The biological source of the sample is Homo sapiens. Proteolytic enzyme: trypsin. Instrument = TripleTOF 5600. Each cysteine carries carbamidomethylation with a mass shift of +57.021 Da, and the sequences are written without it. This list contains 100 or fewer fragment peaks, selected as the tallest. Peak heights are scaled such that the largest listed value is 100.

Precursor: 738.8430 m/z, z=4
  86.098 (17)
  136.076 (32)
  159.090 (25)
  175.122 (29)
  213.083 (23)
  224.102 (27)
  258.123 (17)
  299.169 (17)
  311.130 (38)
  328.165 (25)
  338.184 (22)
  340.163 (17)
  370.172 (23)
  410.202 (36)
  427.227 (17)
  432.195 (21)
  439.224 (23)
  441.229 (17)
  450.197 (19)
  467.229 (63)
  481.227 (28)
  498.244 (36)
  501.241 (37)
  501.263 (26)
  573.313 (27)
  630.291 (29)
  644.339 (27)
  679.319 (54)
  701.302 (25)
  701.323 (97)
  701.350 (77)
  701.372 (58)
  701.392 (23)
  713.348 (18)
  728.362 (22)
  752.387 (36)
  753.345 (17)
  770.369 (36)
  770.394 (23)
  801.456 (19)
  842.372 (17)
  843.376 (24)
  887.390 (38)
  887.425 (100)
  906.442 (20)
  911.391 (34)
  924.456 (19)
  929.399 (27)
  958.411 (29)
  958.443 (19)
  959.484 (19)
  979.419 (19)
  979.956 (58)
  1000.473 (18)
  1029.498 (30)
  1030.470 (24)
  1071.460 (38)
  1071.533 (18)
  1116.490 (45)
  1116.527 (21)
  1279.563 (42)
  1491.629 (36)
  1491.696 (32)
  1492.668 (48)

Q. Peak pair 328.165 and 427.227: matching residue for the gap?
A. Difference 99.062, in line with valine (V) (residue mass 99.068).

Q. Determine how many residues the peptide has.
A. A total of 29 residues.

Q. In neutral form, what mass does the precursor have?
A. 2951.343 Da, i.e. (m/z − 1.00728) × 4.

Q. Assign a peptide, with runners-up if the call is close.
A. QAQVATGGGPGAPPGSQPDYSAAWAEYYR
Posterior probability: 99%

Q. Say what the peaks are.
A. 136.076: imm Y, 159.090: imm W, 175.122: y1, 299.169: internal AQV, 311.130: b3-17, 328.165: b3, 338.184: y2, 370.172: internal PGSQ, 410.202: b4-17, 427.227: b4, 501.241: y3, 630.291: y4, 701.323: y5, 713.348: b8, 753.345: b9-17, 770.369: b9, 887.390: y6, 906.442: b11-18, 924.456: b11, 958.443: y7, 1029.498: y8, 1116.527: y9, 1279.563: y10, 1491.629: y12

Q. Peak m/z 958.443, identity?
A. The ion at m/z 958.443 is y7, corresponding to the last 7 residues (AWAEYYR), charge 1+.

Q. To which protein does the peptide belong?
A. Far upstream element-binding protein 2 (KHSRP, Q92945), residues 655 to 683.

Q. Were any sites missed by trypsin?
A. It has none.

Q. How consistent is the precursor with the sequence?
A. Calculation gives m/z 738.8441, hence an error of -1.5 ppm.